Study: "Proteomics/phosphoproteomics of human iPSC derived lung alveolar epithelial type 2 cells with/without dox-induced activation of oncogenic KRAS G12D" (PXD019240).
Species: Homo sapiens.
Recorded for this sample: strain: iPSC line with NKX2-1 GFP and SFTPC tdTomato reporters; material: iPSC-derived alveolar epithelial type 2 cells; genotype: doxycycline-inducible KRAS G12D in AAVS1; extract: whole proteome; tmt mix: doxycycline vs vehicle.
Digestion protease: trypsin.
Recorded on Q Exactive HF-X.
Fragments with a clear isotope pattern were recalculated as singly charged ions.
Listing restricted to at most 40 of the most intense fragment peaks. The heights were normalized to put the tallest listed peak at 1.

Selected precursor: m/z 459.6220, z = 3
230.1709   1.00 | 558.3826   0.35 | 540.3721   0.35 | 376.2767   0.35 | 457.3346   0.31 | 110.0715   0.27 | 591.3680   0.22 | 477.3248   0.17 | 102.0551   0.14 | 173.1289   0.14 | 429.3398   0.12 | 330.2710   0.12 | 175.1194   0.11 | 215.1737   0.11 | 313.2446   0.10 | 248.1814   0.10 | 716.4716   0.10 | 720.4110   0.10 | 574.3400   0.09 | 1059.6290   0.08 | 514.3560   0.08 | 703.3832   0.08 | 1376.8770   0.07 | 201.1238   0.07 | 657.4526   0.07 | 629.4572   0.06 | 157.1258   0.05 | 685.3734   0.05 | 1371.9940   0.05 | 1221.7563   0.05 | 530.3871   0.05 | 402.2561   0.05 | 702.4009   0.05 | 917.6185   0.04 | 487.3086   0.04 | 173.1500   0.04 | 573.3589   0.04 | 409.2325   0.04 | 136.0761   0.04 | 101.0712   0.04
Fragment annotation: 102.06 is Imm-E, 173.13 is int(VT-CO), 201.12 is int(VT), 230.17 is cleaved tag, 330.27 is a1, 376.28 is y1, 429.34 is a2, 457.33 is b2, 477.32 is y2, 530.39 is a3, 540.37 is b3-H2O, 558.38 is b3, 573.36 is y3-H2O, 574.34 is y3-NH3, 591.37 is y3, 629.46 is a4, 657.45 is b4, 702.40 is y4-H2O, 703.38 is y4-NH3, 720.41 is y4
Candidates, best first:
1) K[TMT6plex]VTVENTK[TMT6plex], strong, 85%
2) [TMT6plex]-KVTVENTK[TMT6plex], very weak, 10%
The doubt is over which residue is modified.
Chemical formula: C55[13C]8H111N13[15N]2O18; Theoretical neutral mass: 1375.8441 Da; Share of listed intensity explained: 72%; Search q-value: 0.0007; Source protein: Zinc finger CCCH domain-containing protein 13 (ZC3H13, Q5T200); Species: Homo sapiens